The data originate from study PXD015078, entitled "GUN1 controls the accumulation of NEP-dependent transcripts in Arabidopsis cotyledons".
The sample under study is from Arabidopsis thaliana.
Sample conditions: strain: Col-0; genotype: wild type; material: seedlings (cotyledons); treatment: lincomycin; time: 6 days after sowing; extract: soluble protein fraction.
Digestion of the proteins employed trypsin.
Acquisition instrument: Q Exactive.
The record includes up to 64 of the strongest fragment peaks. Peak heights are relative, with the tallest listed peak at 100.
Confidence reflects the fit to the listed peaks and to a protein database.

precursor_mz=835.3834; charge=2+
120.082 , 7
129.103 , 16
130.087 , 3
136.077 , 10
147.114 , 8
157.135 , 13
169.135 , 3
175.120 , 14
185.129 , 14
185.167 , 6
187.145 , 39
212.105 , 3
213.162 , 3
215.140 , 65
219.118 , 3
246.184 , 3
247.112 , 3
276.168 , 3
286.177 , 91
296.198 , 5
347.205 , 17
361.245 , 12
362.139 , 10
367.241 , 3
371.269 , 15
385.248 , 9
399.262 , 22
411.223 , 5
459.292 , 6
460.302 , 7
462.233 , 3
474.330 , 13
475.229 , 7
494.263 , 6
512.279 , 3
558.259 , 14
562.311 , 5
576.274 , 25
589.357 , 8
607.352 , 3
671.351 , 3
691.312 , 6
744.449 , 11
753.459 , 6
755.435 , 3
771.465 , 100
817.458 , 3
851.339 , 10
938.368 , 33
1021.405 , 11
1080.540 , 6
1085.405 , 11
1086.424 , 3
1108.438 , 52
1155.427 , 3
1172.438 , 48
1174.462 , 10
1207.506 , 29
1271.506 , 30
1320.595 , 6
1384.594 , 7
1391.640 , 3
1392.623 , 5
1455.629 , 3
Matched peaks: 175.12 (y1 +R) | 276.17 (y2 +T) | 347.21 (y3 +A) | 462.23 (y4 +D) | 576.27 (y5 +N) | 851.34 (y7 +C[+57.0215]D) | 938.37 (y8 +S) | 1085.41 (y9 +M[+15.9949]) | 1172.44 (y10 +S) | 1271.51 (y11 +V) | 1384.59 (y12 +I) | 1455.63 (y13 +A) | 215.14 (b2 +TL) | 286.18 (b3 +A) | 399.26 (b4 +I) | 1021.41 (y9-CH4SO) | 1108.44 (y10-CH4SO) | 1207.51 (y11-CH4SO) | 1320.60 (y12-CH4SO) | 755.44 (b8-CH4SO) | 187.15 (a2) | 371.27 (a4) | 157.14 (int LA-CO) | 185.13 (int LA) | 185.17 (int IV-CO) | 213.16 (int IV)
Best hit: TLAIVSM[+15.9949]SC[+57.0215]DNDATR, probability 0.99
Mods: oxidation on M7 and carbamidomethylation on C9 | Molecular formula: C65H112N20O27S2 | Error: +4.5 ppm | Bond coverage: 12 of 14 | Residues whose order the peaks leave open: T1-L2, C9-D10